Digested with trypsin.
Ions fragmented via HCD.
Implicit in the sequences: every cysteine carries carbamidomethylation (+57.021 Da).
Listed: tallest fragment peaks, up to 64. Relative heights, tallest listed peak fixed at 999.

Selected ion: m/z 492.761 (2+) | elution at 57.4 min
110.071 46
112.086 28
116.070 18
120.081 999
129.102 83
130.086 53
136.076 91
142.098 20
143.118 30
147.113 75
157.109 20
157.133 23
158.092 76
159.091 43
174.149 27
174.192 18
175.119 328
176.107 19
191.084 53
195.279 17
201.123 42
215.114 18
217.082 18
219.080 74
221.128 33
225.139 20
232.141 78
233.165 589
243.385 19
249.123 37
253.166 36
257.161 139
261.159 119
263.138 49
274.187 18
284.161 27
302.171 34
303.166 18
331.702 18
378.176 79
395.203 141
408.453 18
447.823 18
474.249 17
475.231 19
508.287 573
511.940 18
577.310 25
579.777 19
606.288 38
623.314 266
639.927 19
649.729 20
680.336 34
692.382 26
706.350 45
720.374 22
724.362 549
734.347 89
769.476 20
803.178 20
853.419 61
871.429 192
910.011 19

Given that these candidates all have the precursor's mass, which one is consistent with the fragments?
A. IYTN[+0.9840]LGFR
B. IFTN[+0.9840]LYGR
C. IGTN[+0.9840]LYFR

Chosen: B (IFTN[+0.9840]LYGR). Tally of matched b and y ions: 2 for A, 8 for B and 2 for C.

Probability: 99%
Fragment assignments:
- y1, 175.119
- y2, 232.141
- y3, 395.203
- y4, 508.287
- y5, 623.314
- y6, 724.362
- y7, 871.429
- b2, 261.159
- y1-H2O, 157.109
- y1-NH3, 158.092
- y2-NH3, 215.114
- y3-NH3, 378.176
- y5-NH3, 606.288
- y6-H2O, 706.350
- y7-H2O, 853.419
- a2, 233.165
- internal-TN[+0.9840], 217.082
- internal-FT-CO, 221.128
- internal-FT, 249.123
- Imm-R-NH3, 112.086
- Imm-F, 120.081
- Imm-Y, 136.076